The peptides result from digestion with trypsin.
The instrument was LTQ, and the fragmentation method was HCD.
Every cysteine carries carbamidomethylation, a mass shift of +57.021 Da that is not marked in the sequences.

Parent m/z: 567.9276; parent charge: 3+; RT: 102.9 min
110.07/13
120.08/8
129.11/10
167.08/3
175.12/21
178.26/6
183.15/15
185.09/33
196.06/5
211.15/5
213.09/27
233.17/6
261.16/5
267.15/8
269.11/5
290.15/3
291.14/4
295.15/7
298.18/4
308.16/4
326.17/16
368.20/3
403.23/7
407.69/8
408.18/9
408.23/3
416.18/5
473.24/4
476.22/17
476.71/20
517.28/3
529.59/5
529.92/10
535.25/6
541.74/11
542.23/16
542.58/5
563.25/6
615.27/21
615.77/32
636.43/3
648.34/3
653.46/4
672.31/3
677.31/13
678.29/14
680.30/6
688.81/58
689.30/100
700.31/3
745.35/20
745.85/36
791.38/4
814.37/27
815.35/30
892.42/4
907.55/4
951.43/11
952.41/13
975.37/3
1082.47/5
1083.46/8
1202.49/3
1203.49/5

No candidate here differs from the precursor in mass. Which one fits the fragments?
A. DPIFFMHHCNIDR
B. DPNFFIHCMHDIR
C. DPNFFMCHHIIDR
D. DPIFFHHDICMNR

A = DPIFFMHHCNIDR. Matched fragment ions of the b and y series: 17 for A, 5 for B, 5 for C and 9 for D.

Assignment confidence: 99%
Fragment assignments: 688.81 (y10 2+); 185.09 (a2); 814.37 (y6); 213.09 (b2); 615.27 (y9 2+); 175.12 (y1); 745.35 (y11 2+); 476.22 (y7 2+); 326.17 (b3); 183.15 (internal-PI-CO); 677.31 (y5); 110.07 (imm(H)); 951.43 (y7); 541.74 (y8 2+); 120.08 (imm(F)); 407.69 (y6 2+); 267.15 (internal-FF-CO); 403.23 (y3); 295.15 (internal-FF); 233.17 (internal-IF-CO); 563.25 (internal-FFMH); 680.30 (y10-NH3 2+); 211.15 (internal-PI); 269.11 (internal-MH); 1082.47 (y8); 261.16 (internal-IF); 529.59 (y12 3+); 416.18 (internal-FMH); 308.16 (b3-H2O); 473.24 (b4); 298.18 (a3); 517.28 (y4); 408.23 (internal-IFF); 290.15 (y2)